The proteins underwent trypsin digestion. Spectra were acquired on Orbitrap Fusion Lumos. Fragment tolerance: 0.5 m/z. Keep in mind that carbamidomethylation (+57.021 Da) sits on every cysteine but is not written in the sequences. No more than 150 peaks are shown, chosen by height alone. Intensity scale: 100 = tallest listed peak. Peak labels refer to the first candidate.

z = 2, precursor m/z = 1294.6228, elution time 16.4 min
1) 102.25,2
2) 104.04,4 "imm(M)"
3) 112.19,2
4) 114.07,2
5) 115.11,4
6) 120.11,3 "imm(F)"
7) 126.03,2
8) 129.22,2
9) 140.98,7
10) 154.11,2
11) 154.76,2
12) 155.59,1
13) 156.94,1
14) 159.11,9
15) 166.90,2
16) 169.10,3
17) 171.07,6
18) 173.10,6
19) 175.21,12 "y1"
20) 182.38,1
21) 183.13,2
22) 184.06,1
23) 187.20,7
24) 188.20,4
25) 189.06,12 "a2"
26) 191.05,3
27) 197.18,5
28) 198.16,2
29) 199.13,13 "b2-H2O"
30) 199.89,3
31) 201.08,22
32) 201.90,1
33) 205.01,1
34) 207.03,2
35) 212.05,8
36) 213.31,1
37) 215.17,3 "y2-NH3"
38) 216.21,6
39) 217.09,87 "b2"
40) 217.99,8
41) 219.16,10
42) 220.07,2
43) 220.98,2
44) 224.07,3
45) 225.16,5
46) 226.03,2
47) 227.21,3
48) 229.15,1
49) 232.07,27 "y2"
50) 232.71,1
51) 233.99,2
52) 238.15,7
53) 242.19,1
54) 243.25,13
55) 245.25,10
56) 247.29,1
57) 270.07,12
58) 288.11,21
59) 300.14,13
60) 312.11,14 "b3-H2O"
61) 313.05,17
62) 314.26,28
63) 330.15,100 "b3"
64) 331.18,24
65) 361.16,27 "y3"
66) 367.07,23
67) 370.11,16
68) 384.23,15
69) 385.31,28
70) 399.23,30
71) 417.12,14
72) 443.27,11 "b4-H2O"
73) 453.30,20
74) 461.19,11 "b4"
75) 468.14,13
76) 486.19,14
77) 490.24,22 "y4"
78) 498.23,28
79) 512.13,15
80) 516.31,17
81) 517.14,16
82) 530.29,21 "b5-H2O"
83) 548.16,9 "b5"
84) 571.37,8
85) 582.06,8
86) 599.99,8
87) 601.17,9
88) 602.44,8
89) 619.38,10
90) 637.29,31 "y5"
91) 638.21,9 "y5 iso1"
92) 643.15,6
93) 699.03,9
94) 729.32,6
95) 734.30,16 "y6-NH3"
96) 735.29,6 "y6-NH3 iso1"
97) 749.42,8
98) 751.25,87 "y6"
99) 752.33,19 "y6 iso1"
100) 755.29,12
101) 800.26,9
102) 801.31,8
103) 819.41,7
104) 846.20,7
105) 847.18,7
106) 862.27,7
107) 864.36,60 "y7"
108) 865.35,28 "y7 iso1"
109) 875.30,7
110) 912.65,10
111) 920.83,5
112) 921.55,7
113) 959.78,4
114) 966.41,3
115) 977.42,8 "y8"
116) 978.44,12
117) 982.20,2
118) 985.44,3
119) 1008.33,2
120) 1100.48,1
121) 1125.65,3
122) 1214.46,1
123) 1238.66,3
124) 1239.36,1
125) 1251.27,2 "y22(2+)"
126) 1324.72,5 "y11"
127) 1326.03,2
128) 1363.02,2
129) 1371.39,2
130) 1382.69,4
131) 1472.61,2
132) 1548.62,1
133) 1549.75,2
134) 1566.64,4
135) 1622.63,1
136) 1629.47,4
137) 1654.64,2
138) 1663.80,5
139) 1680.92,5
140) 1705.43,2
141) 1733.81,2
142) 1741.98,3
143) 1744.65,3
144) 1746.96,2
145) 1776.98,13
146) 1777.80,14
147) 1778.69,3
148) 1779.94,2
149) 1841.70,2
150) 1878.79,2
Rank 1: SELMSVTPNTGM(ox)SLFIINFEEGR (0.98)
Formula: C112H178N28O38S2
Error: +0.5 ppm
Matched intensity: 43%
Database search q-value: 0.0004